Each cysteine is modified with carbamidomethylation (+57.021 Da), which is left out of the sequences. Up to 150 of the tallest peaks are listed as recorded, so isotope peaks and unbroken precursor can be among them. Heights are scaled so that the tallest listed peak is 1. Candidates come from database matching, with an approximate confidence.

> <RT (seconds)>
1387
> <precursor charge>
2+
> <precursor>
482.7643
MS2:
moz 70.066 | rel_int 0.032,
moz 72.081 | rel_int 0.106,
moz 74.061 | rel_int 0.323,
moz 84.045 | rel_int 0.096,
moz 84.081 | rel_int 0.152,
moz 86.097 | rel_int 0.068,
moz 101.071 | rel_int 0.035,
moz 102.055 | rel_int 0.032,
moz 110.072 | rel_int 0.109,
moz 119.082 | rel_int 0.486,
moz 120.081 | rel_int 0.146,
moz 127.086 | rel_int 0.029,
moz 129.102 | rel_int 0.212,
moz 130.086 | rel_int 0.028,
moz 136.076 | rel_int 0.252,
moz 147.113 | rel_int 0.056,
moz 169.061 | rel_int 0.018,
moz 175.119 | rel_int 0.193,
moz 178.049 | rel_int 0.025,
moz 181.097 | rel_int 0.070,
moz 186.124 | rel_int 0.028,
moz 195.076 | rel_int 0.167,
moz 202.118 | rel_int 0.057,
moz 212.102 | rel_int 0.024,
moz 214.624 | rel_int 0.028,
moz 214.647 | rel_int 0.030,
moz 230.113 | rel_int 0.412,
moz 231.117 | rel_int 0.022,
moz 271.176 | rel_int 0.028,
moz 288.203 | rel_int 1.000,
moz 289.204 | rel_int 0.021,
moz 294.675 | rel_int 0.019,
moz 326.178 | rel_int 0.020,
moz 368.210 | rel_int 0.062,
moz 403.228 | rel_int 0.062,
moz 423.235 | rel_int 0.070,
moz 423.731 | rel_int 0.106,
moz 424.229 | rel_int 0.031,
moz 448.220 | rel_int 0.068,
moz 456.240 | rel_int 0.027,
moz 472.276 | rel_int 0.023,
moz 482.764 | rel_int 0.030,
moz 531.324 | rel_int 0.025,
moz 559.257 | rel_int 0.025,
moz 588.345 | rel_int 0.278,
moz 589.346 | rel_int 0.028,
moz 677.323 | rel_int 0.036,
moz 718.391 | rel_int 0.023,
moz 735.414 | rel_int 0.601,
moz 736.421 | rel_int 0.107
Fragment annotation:
175.119 y_1
288.203 y_2
403.228 y_3
531.324 y_4
588.345 y_5
294.675 y_5++
735.414 y_6
368.210 y_6++
230.113 b_2
677.323 b_6
271.176 y_2-NH3
718.391 y_6-NH3
423.235 y_7-H2O++
212.102 b_2-H2O
74.061 a_1
202.118 a_2
482.764 precursor++
186.124 int GK
448.220 int FGKD
84.045 immonium Q-NH3
84.081 immonium K-NH3
86.097 immonium L/I
101.071 immonium Q
120.081 immonium F
231.117 b_2 isotope
289.204 y_2 isotope
589.346 y_5 isotope
736.421 y_6 isotope
Leading candidate: TQFGKDLR (0.99)
Modified residues: none | Formula: C42H69N13O13 | Calculated mass: 963.5138 Da | Backbone bonds with an ion: 6 of 7 | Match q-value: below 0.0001

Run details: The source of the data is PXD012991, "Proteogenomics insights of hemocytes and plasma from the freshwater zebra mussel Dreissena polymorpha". The origin of the sample is Dreissena polymorpha. The digestion used trypsin. Mass spectrometer: Q Exactive.